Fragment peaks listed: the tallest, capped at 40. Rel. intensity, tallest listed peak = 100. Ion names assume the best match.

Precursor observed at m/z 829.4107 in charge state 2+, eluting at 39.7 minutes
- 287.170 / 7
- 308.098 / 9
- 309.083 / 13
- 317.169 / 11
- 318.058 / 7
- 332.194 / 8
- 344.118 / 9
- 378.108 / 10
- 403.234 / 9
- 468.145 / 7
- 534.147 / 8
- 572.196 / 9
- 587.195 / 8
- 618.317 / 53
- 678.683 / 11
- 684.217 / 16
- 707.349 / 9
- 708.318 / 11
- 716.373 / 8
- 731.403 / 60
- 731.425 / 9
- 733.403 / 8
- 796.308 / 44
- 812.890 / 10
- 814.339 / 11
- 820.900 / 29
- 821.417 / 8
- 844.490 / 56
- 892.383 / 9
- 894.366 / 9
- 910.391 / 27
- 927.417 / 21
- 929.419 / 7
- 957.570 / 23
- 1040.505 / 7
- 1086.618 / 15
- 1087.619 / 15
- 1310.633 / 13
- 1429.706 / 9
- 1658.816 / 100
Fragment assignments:
y7 731.40
y8 844.49
y6 618.32
b7-H2O 796.31
precursor-NH3++ 820.90
b8-NH3 910.39
y9 957.57
b8 927.42
b6-NH3 684.22
y10 iso1 1087.62
y10 1086.62
b7 814.34
y4 403.23
y13 1429.71
b5 572.20
NND internal 344.12
y3 332.19
b9 1040.51
Peptide matches:
1) NNNNDEIIINTANAK (0.99)
Calculated mass: 1656.8067 Da; Matched intensity: 59%; Bond coverage: 8 of 14; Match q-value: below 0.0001; From protein: DUF4834 domain-containing protein (SAMN05444388_105169, A0A1M7BNP5); Species: Flavobacterium johnsoniae; Neutral mass: 1656.807 Da

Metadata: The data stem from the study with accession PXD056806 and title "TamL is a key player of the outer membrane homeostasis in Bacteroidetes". The sample was taken from Flavobacterium johnsoniae. The digest was prepared with trypsin. Spectra from timsTOF Pro.